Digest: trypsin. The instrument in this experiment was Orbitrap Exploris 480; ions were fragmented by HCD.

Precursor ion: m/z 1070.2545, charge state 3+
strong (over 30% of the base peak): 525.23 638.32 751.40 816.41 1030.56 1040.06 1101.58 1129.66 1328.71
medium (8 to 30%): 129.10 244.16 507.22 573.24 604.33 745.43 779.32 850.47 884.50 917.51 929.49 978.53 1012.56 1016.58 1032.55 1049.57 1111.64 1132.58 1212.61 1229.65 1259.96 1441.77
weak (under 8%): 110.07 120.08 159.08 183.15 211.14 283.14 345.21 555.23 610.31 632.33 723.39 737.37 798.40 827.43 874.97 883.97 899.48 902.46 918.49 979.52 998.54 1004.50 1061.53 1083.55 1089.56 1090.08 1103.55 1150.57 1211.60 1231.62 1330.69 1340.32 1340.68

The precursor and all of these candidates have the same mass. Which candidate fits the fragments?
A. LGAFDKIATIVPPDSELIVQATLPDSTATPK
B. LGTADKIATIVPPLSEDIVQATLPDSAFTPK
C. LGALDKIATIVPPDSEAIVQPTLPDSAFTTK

The answer is A.

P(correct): 0.95
Matched peaks:
F immonium	120.08
y1-H2O	129.10
int. LP-CO	183.15
int. LP	211.14
y2	244.16
y3	345.21
y6	604.33
b6	632.33
b7	745.43
y8-H2O	798.40
y8	816.41
b17 2+	884.50
b9	917.51
y9	929.49
y10	1030.56
y11-H2O	1083.55
y21 2+	1090.08
y11	1101.58
b11-H2O	1111.64
b11	1129.66
y12-NH3	1212.61
y12	1229.65
y13	1328.71
y14	1441.77